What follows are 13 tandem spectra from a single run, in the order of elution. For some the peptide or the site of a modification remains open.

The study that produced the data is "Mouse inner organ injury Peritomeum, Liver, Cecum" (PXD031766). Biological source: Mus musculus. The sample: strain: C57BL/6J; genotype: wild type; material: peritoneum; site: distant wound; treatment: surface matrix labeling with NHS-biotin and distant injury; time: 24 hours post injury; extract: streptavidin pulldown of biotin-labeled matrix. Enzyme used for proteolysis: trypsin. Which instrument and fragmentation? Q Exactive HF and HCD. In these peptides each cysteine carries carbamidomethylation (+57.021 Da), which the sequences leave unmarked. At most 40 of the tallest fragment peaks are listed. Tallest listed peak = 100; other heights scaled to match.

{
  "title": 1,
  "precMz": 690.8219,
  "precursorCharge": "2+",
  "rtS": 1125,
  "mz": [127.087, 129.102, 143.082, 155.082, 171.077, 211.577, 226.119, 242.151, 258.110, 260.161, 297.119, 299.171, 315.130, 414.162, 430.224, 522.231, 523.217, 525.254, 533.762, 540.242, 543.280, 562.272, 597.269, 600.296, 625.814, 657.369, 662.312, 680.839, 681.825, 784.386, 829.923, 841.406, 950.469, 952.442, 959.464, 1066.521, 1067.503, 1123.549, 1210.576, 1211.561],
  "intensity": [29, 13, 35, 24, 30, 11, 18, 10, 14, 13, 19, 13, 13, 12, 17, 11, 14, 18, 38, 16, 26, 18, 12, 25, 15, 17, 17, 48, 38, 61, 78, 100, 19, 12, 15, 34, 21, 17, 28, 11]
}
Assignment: GP[Oxidation]SGPQGPSGP[Oxidation]P[Oxidation]GP[Oxidation]K - 0.75
Marked peaks: {"y9": 841.406, "y8": 784.386, "precursor-H2O 2+": 681.825, "y11 2+": 533.762, "a2": 143.082, "y11": 1066.521, "b2": 171.077, "internal GP-CO": 127.087, "y13": 1210.576, "y5": 543.280, "y6": 600.296, "internal GP": 155.082, "b4-H2O": 297.119, "y12 2+": 562.272, "internal PQ": 226.119, "y11-NH3 2+": 525.254, "y14 2+": 662.312, "y12": 1123.549, "y4": 430.224, "b6": 540.242, "b6-NH3": 523.217, "b3": 258.110, "y1-H2O": 129.102, "y2": 260.161, "b4": 315.130, "y3-H2O": 299.171, "y10-NH3": 952.442, "b7": 597.269, "b6-H2O": 522.231, "y2-H2O": 242.151}

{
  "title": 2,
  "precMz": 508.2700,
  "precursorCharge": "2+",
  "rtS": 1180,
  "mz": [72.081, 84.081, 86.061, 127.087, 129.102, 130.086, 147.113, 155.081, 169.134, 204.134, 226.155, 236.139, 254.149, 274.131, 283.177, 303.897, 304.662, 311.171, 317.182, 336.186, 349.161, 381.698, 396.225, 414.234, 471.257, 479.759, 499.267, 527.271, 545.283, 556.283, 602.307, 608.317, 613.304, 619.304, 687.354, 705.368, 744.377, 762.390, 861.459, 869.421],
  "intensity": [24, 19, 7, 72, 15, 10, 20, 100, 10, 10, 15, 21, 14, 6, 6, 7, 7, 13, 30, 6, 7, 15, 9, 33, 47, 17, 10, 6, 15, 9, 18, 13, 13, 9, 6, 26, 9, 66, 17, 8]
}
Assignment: GPVGPHGPP[Oxidation]GK - 0.75
Marked peaks: {"b2": 155.081, "a2": 127.087, "y8": 762.390, "y5": 471.257, "y4": 414.234, "y3": 317.182, "y7": 705.368, "Imm-V": 72.081, "b3-H2O": 236.139, "y1": 147.113, "Imm-K-NH3": 84.081, "b7": 602.307, "y9": 861.459, "y10 2+": 479.759, "y1-H2O": 129.102, "y8 2+": 381.698, "b6": 545.283, "a3": 226.155, "b3": 254.149, "y6": 608.317, "b4": 311.171, "precursor-H2O 2+": 499.267, "y1-NH3": 130.086, "y2": 204.134, "y4-H2O": 396.225, "b10": 869.421, "y6 2+": 304.662, "internal GPHG": 349.161, "b6-H2O": 527.271, "a4": 283.177}

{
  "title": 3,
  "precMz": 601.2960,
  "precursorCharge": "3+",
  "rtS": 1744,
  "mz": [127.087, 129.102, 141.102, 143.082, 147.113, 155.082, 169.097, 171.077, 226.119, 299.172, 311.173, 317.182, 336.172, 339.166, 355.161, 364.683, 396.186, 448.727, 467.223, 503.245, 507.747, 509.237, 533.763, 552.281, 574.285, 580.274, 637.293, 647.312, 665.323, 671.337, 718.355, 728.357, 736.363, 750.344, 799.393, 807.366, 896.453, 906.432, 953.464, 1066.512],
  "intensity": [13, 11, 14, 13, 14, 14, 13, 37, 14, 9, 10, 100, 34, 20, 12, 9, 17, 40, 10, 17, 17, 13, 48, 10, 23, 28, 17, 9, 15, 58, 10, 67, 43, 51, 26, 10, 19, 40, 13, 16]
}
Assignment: VGP[Oxidation]P[Oxidation]GPAGAP[Oxidation]GPAGPAGEP[Oxidation]GK - 0.60; else VGPP[Oxidation]GP[Oxidation]AGAP[Oxidation]GPAGPAGEP[Oxidation]GK - 0.15
The fragments leave the site open.
Marked peaks for the first candidate: {"y3": 317.182, "y8": 728.357, "y7": 671.337, "y12 2+": 533.763, "b9": 736.363, "y10 2+": 448.727, "b11": 906.432, "internal GP[Oxidation]": 171.077, "y7 2+": 336.172, "y9": 799.393, "y6": 574.285, "internal P[Oxidation]GPA": 339.166, "y10": 896.453, "y5": 503.245, "internal P[Oxidation]GPAG": 396.186, "y12": 1066.512, "b8": 665.323, "internal GPA": 226.119, "internal GP": 155.082, "internal PA-CO": 141.102, "y1": 147.113, "internal P[Oxidation]P[Oxidation]GPAG": 509.237, "internal GP[Oxidation]-CO": 143.082, "internal GP-CO": 127.087, "y11": 953.464, "internal PA": 169.097, "internal PAGE": 355.161, "a2": 129.102, "internal P[Oxidation]GPAGA": 467.223, "b9-H2O": 718.355, "y3-H2O": 299.172, "b8-H2O": 647.312, "y8 2+": 364.683}

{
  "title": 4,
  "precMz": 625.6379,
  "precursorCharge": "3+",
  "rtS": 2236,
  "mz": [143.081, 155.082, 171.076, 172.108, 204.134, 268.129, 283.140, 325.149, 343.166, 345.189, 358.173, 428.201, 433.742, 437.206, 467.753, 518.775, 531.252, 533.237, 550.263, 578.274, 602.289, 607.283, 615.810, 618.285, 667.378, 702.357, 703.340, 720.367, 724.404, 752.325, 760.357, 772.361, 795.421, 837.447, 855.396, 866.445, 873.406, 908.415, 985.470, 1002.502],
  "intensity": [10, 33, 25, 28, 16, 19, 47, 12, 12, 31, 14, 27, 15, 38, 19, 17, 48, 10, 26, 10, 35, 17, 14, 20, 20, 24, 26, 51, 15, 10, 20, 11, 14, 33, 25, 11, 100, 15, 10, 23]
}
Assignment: GPP[Oxidation]GPQGLPGQP[Oxidation]GTAGEP[Oxidation]GR - 0.65
Marked peaks: {"y9": 873.406, "b8": 720.367, "y5": 531.252, "internal GPQ": 283.140, "y9 2+": 437.206, "y6": 602.289, "b2": 155.082, "y3": 345.189, "y9-H2O 2+": 428.201, "b6": 550.263, "y7": 703.340, "internal P[Oxidation]G": 171.076, "y9-H2O": 855.396, "b8-H2O": 702.357, "b11": 1002.502, "y8": 760.357, "b3": 268.129, "b7": 607.283, "b4": 325.149, "y7-H2O 2+": 343.166, "internal P[Oxidation]G-CO": 143.081, "b6-NH3": 533.237, "y12 2+": 578.274, "b11-NH3": 985.470}

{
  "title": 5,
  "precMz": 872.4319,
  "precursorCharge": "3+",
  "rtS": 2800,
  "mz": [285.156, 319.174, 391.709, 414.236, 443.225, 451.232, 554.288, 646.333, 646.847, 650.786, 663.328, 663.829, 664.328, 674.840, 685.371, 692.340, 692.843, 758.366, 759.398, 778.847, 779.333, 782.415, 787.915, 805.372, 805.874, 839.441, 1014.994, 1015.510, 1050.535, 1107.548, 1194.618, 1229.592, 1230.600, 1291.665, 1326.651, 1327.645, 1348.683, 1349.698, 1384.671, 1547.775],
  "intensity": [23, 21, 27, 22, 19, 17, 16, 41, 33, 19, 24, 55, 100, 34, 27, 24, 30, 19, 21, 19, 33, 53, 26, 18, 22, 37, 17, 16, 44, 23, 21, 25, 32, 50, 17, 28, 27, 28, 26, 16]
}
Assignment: GENGIVGPTGSVGAAGPSGPNGPP[Oxidation]GPVGSR - 0.35
Marked peaks: {"y8": 782.415, "y14": 1291.665, "y11": 1050.535, "y14 2+": 646.333, "y9": 839.441, "y15 2+": 674.840, "y7": 685.371, "y8 2+": 391.709, "y15": 1348.683, "y12": 1107.548, "internal NGI": 285.156, "y13": 1194.618, "y3": 319.174, "y24-NH3 2+": 1014.994, "y12 2+": 554.288, "y18": 1547.775}

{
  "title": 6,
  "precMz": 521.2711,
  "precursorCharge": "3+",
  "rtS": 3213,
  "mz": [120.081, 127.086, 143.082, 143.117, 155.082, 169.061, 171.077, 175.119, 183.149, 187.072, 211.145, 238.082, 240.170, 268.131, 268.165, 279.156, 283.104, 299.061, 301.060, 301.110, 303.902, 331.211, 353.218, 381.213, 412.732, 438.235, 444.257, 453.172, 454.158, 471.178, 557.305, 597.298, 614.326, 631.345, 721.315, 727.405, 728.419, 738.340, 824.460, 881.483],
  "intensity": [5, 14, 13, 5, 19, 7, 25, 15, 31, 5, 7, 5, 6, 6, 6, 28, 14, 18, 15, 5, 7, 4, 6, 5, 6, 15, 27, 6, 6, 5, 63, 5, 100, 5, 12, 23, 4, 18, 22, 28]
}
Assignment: EGNP[Oxidation]GPLGPIGP[Oxidation]P[Oxidation]GVR - 0.75
Marked peaks: {"y6": 614.326, "y5": 557.305, "internal PL-CO": 183.149, "y5 2+": 279.156, "y9": 881.483, "y4": 444.257, "internal P[Oxidation]G": 171.077, "y7": 727.405, "y8": 824.460, "internal GP": 155.082, "b8": 738.340, "internal P[Oxidation]GPLG": 438.235, "y1": 175.119, "b3-H2O": 283.104, "internal GP-CO": 127.086, "internal P[Oxidation]G-CO": 143.082, "b8-NH3": 721.315, "internal PL": 211.145, "b2-H2O": 169.061, "internal P[Oxidation]GP": 268.131, "b5-H2O": 453.172, "b5-NH3": 454.158, "y8 2+": 412.732, "internal GPL": 268.165, "b2": 187.072, "b3": 301.110, "y13 2+": 631.345, "internal P[Oxidation]GPL": 381.213, "b5": 471.178, "y6-NH3": 597.298, "y3": 331.211}

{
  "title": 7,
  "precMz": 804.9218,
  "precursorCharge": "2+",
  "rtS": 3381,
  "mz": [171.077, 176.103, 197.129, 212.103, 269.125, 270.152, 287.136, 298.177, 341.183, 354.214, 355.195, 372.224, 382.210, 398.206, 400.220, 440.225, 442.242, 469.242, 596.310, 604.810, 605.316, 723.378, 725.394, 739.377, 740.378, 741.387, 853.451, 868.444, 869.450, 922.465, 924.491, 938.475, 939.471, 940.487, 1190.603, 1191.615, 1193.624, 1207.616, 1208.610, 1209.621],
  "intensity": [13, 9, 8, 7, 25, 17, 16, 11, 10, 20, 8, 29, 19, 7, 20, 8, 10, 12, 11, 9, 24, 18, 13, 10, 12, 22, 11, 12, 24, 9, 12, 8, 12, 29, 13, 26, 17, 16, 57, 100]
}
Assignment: GATGLP[Oxidation]GVAGAP[Oxidation]GLP[Oxidation]GP[Oxidation]R - 0.40
Marked peaks: {"y13": 1209.621, "a5": 372.224, "y10": 940.487, "b4-H2O": 269.125, "y13 2+": 605.316, "y9": 869.450, "y7": 741.387, "b5": 400.220, "b5-H2O": 382.210, "b4": 287.136, "internal P[Oxidation]G": 171.077, "internal P[Oxidation]GVAGA": 469.242, "internal GLP[Oxidation]G": 341.183, "y4-H2O": 440.225, "b3-H2O": 212.103, "internal P[Oxidation]GVAG": 398.206}

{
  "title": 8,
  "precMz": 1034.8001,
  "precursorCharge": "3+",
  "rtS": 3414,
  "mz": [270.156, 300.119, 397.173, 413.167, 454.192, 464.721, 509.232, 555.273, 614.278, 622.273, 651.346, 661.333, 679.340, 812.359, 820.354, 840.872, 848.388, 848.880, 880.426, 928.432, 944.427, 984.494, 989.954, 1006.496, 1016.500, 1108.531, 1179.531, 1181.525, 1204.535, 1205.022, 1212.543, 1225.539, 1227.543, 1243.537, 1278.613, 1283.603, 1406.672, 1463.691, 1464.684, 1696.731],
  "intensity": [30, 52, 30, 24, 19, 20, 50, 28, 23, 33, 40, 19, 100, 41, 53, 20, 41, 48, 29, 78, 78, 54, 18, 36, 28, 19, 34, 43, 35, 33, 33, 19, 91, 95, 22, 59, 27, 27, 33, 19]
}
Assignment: GLP[Oxidation]GPP[Oxidation]GAP[Oxidation]GPQGFQGP[Oxidation]P[Oxidation]GEP[Oxidation]GEPGGSGPM[Oxidation]GPR - 0.20; else GLP[Oxidation]GP[Oxidation]PGAP[Oxidation]GPQGFQGP[Oxidation]P[Oxidation]GEP[Oxidation]GEP[Oxidation]GGSGPMGPR - 0.10
The fragments leave the site open.
Marked peaks for the first candidate: {"b8": 679.340, "y13": 1227.543, "y10": 928.432, "y17 2+": 820.354, "internal P[Oxidation]GE": 300.119, "a8": 651.346, "y25 2+": 1212.543, "b16 13C": 1464.684, "internal P[Oxidation]GEP": 397.173, "b16": 1463.691, "b15": 1406.672, "internal P[Oxidation]P[Oxidation]GE": 413.167, "y13 2+": 614.278, "b14": 1278.613, "y10 2+": 464.721, "b8-H2O": 661.333, "y18": 1696.731, "internal P[Oxidation]GEPG": 454.192}

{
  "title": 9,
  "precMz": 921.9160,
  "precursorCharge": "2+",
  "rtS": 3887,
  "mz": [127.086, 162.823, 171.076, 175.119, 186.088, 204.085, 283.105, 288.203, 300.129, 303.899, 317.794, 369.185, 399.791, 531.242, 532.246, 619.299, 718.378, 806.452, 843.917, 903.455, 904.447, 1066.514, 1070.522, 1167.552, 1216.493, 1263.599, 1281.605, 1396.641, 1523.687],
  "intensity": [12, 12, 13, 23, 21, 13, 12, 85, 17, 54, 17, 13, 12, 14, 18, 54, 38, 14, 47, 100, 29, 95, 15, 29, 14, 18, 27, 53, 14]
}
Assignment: ANNFDNTYGQVSEDLR - 0.99
Marked peaks: {"y8": 903.455, "y9": 1066.514, "y2": 288.203, "y5": 619.299, "y12": 1396.641, "y6": 718.378, "y10": 1167.552, "y11": 1281.605, "y1": 175.119, "b2": 186.088, "y11-H2O": 1263.599, "b3": 300.129, "b3-NH3": 283.105}

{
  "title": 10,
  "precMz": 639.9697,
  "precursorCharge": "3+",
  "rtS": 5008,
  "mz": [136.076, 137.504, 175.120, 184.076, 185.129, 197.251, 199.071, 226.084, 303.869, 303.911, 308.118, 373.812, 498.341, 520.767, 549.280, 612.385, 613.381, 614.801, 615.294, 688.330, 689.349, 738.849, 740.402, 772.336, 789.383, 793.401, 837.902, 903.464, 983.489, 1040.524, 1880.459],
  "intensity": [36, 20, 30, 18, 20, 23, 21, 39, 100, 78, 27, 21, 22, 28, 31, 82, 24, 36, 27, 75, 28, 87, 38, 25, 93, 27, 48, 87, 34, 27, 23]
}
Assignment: ENPTTFMGHYLH[Oxidation]EVAR - 0.70
Marked peaks: {"y13 2+": 789.383, "y12 2+": 738.849, "y7": 903.464, "y11 2+": 688.330, "y14 2+": 837.902, "b2-H2O": 226.084, "y6": 740.402, "Imm-Y": 136.076, "y10 2+": 614.801, "y9 2+": 549.280, "y1": 175.120, "y8 2+": 520.767, "y8": 1040.524}

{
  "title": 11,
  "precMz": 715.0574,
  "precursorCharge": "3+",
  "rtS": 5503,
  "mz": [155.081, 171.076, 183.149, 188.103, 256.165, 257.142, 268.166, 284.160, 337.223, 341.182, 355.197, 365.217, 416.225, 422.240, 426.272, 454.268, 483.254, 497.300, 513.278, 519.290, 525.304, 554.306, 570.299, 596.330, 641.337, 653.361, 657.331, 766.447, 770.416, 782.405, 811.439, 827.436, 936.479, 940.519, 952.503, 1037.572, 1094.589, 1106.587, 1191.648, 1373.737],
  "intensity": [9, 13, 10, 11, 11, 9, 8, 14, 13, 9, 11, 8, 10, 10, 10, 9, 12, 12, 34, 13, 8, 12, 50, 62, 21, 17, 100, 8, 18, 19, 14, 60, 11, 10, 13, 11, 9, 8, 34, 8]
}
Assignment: GLP[Oxidation]GIAGALGEPGPLGISGPP[Oxidation]GAR - 0.70
Marked peaks: {"y7": 657.331, "y13 2+": 596.330, "y9": 827.436, "y6": 570.299, "y13": 1191.648, "y5": 513.278, "y8": 770.416, "b8": 653.361, "b3": 284.160, "b11": 952.503, "internal P[Oxidation]G": 171.076, "y11 2+": 519.290, "internal P[Oxidation]GIAGA": 483.254, "a3": 256.165, "internal P[Oxidation]GIA": 355.197, "y11": 1037.572, "y10": 940.519, "a5": 426.272, "internal PGPLG": 422.240, "y4": 416.225, "b5": 454.268, "y12": 1094.589, "internal PG": 155.081, "y5 2+": 257.142, "b4": 341.182, "b13": 1106.587, "internal GPL": 268.166, "b6": 525.304, "b9": 766.447, "b16": 1373.737, "internal PGPL": 365.217}

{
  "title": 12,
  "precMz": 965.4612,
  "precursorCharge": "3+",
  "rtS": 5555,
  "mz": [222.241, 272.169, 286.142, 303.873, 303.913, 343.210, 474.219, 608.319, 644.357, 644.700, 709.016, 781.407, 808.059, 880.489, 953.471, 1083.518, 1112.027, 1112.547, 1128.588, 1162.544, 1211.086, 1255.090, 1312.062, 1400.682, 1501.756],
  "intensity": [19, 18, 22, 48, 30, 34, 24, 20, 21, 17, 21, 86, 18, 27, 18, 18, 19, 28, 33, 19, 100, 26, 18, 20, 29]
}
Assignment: TGLDSPTGFDSSDITANSFTVHW[Oxidation]VAPR - 0.70
Marked peaks: {"y22 2+": 1211.086, "y6": 781.407, "y3": 343.210, "y9": 1128.588, "y13": 1501.756, "y7": 880.489, "b5": 474.219, "internal GLD": 286.142, "y5": 644.357, "y10 2+": 608.319, "y12": 1400.682, "y20 2+": 1112.027, "y21 2+": 1162.544, "y2": 272.169, "y19 2+": 1083.518}

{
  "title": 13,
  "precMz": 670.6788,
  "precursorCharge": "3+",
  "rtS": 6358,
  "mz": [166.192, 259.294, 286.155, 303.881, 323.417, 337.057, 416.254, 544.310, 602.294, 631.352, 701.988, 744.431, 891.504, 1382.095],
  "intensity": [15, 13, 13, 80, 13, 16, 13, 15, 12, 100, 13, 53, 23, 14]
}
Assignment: TSSLEPVFEEFISQLQR - 0.90
Marked peaks: {"y5": 631.352, "y6": 744.431, "y7": 891.504, "y4": 544.310, "y3": 416.254, "y2-NH3": 286.155}